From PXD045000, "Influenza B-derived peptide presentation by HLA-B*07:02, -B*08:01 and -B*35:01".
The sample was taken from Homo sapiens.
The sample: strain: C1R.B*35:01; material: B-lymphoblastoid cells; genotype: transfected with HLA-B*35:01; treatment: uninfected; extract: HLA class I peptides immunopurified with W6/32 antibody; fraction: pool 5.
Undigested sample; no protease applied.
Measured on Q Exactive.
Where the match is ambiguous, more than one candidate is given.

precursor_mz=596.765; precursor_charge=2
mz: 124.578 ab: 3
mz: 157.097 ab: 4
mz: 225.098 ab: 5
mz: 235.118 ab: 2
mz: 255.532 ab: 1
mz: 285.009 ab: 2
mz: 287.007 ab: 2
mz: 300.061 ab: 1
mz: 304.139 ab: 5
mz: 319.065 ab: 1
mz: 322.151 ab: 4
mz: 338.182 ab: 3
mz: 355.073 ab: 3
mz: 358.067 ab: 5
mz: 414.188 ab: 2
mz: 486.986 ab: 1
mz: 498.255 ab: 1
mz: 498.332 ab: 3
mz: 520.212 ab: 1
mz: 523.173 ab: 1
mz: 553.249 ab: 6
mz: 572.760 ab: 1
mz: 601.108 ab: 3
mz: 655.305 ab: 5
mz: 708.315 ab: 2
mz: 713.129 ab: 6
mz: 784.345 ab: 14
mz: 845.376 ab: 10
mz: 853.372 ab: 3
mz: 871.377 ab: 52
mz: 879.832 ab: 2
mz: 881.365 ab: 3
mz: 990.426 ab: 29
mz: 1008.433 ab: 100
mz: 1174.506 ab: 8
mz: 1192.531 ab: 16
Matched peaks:
- y2 +RY, 338.182
- y5 +TSE, 655.305
- y6 +E, 784.345
- y7 +S, 871.377
- y8 +H, 1008.433
- y9(2+) +P, 553.249
- b3 +SPH, 322.151
- y7-H2O, 853.372
- y8-H2O, 990.426
- b3-H2O, 304.139
- b5-H2O, 520.212
- a2, 157.097
- internal HS, 225.098
- internal PH, 235.118
Proposed sequence: SPHSETSERY (confidence 99%)
Chemical formula: C49H73N15O20; Share of listed intensity explained: 74%; Cleavages seen: 6 of 9; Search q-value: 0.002; Precursor neutral mass: 1191.515 Da